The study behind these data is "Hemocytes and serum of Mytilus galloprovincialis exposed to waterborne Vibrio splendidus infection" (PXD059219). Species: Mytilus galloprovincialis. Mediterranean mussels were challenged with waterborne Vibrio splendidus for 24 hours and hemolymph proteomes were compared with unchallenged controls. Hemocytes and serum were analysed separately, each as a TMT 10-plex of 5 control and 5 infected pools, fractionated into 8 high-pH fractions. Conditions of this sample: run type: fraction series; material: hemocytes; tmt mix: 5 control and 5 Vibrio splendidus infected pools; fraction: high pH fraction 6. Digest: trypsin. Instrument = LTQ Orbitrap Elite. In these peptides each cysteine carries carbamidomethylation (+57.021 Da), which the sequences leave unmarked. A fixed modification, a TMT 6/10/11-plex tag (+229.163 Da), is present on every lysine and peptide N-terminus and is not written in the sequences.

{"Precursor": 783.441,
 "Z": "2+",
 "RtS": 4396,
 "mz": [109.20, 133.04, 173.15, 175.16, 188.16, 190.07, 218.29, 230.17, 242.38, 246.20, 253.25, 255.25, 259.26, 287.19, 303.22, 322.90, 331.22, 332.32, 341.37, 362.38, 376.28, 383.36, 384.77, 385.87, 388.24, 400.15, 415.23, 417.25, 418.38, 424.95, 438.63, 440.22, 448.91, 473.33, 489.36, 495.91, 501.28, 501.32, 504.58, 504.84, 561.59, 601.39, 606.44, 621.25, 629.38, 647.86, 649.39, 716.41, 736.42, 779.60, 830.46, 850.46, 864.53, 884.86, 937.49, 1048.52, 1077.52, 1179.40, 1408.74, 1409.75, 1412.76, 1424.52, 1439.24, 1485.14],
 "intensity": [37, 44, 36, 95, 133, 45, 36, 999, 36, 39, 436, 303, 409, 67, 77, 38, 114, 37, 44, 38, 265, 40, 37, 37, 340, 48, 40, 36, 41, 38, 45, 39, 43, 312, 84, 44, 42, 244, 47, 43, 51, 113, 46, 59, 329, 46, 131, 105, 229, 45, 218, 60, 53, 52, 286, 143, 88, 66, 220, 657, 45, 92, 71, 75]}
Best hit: TGIQSNSCLK (0.99)
Modifications: only the fixed ones; Elemental formula: C60[13C]8H118N16[15N]2O21S; Explained intensity: 51%; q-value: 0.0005; From protein: VWFA domain-containing protein (MGAL_10B020814, A0A8B6CPW3); Protein's organism: Mytilus galloprovincialis; Stretches of unproven order: none
Marked peaks:
imm. C(cam)	133.04
cleaved tag	230.17
a1	303.22
b1	331.22
y1	376.28
b2	388.24
a3	473.33
y2	489.36
b3	501.32
a4	601.39
b4	629.38
y3	649.39
b5	716.41
y4	736.42
b6	830.46
y5	850.46
y6	937.49
y7-17	1048.52
b8	1077.52